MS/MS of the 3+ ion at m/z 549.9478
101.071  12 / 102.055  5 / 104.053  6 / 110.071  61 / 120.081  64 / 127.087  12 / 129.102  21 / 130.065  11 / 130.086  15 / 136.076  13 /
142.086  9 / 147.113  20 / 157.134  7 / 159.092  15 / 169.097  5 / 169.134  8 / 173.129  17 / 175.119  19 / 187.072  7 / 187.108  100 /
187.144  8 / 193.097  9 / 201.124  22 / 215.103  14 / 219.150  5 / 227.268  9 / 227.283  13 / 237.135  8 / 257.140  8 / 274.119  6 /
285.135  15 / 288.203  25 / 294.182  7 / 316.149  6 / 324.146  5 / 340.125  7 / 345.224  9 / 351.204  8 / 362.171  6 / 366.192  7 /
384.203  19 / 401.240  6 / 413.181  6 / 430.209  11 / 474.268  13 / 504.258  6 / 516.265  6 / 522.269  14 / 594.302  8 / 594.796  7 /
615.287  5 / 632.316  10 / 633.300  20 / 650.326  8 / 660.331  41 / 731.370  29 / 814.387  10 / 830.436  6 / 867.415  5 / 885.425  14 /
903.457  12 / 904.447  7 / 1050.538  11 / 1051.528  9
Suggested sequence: DVFVHFS[-18.0106]AIQGNGFK
Chance of being right: 85%
Modifications: dehydration on S7
Molecular formula: C78H110N20O20
Calculated monoisotopic mass: 1646.8205 Da
Matched intensity: 52%
Bonds covered: 11 of 14
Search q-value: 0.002
Precursor neutral mass: 1646.822 Da
Residues whose order the peaks leave open: D1-V2, F6-S7, G11-N12
Labelled peaks: y(1) at 147.113; y(2) at 294.182; y(3) at 351.204; y(5) at 522.269; y(6) at 650.326; y(10) at 1050.538; y(11)++ at 594.302; b(2) at 215.103; b(3) at 362.171; b(7) at 814.387; b(8) at 885.425; y(1)-H2O at 129.102; y(1)-NH3 at 130.086; y(6)-NH3 at 633.300; b(8)-H2O at 867.415; a(2) at 187.108; int VH at 237.135; int HF-CO at 257.140; int HF at 285.135; int FVH at 384.203; imm Q at 101.071; imm H at 110.071; imm F at 120.081

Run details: Digestion of the proteins employed trypsin. Peptides were fragmented with HCD.